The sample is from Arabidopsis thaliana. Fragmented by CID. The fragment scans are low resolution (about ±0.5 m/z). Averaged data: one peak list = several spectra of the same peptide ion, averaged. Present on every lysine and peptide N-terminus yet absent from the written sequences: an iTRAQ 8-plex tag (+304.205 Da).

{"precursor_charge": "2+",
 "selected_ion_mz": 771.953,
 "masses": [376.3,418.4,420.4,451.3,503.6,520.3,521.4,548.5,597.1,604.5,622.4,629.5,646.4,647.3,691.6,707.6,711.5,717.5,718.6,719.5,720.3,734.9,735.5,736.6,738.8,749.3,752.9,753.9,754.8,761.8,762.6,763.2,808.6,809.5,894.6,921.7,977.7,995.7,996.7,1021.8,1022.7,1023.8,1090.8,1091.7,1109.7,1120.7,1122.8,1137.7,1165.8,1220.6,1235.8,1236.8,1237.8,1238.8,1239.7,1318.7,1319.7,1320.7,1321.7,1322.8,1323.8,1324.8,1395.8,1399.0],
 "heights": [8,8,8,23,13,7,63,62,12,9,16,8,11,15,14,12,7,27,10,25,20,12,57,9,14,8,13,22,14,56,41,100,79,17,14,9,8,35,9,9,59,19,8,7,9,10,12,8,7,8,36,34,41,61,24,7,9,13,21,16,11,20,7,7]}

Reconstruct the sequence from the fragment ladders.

The precursor at m/z 771.953 with charge 2+ has a neutral mass of 1541.891 Da.

y series, C-terminal residue first, counted from water plus a proton (19.018):
y1 451.3: +432.3 = K(+304.21)
y2 548.5: +97.2 = P
y3 711.5: +163.0 = Y
y4 808.6: +97.1 = P
y5 921.7: +113.1 = L/I
y6 1022.7: +101.0 = T
y7 1137.7: +115.0 = D
Going from the last y ion to the whole peptide (MH+): 405.2 = T with the terminal +304.21

b series, read from the N-terminus, beginning at a proton (1.007):
b2 521.4: +520.4 = tentatively C + L/I, or D + T, or E + S, after taking off the terminal +304.21, order unknown
b3 622.4: +101.0 = T
b4 735.5: +113.1 = L/I
b6 995.7: +260.2 = tentatively E + M, or F + L/I, or L/I + M(+15.99), or P + Y, order unknown
From the final b ion to the whole peptide (MH+ minus water): 529.2 = tentatively K(+304.21) + P, order unknown

Peptide matched to the spectrum: TDTLPYPK, computed mass 1541.891 Da. Telling L from I takes more than these masses.

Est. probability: 99%
Ion assignments: 451.3 -> y1 | 548.5 -> y2 | 711.5 -> y3 | 808.6 -> y4 | 921.7 -> y5 | 1022.7 -> y6 | 1137.7 -> y7 | 521.4 -> b2 | 622.4 -> b3 | 735.5 -> b4 | 995.7 -> b6 | 1120.7 -> y7-NH3 | 604.5 -> b3-H2O | 717.5 -> b4-H2O | 977.7 -> b6-H2O | 763.2 -> precursor-H2O++ | 718.6 -> b4-H2O iso1 | 736.6 -> b4 iso1 | 809.5 -> y4 iso1 | 996.7 -> b6 iso1 | 1023.8 -> y6 iso1